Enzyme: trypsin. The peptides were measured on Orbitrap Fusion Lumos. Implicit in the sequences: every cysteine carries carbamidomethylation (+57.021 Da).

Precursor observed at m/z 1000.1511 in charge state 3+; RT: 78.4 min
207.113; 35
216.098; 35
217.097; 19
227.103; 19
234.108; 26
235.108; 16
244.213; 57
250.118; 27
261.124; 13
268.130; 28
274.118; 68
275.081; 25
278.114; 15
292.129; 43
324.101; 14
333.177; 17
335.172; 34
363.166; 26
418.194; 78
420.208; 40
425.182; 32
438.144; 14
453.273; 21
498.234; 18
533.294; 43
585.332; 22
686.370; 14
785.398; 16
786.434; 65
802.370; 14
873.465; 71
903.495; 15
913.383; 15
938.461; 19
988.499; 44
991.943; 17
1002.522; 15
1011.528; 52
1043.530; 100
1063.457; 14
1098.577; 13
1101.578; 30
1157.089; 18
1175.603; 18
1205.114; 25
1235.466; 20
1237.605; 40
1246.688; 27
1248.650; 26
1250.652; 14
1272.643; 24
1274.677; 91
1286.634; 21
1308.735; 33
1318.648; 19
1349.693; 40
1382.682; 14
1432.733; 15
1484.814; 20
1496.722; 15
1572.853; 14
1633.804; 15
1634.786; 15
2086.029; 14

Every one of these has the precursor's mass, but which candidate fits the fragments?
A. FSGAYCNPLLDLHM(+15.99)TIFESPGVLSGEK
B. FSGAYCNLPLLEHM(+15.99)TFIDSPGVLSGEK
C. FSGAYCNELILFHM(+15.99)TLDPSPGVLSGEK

FSGAYCNLPLLEHM(+15.99)TFIDSPGVLSGEK (B). Matches (b and y ions) = 13 for A, 21 for B and 11 for C.

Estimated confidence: 0.99
Peaks accounted for: a2 = 207.113, internal SGA = 216.098, b2-H2O = 217.097, b2 = 235.108, b3-H2O = 274.118, internal CN = 275.081, b3 = 292.129, internal YC = 324.101, y3 = 333.177, a4 = 335.172, b4 = 363.166, y4 = 420.208, internal YCN = 438.144, internal PLLE = 453.273, y5 = 533.294, y8 = 786.434, y9 = 873.465, b8 = 913.383, y17++ = 938.461, y10 = 988.499, y19-CH4SO++ = 1011.528, y19++ = 1043.530, y11 = 1101.578, y21++ = 1157.089, y12 = 1248.650, y23-CH4SO++ = 1286.634, y23++ = 1318.648, y13 = 1349.693, y25++ = 1382.682, y14-CH4SO = 1432.733, y14 = 1496.722, y15 = 1633.804, y19 = 2086.029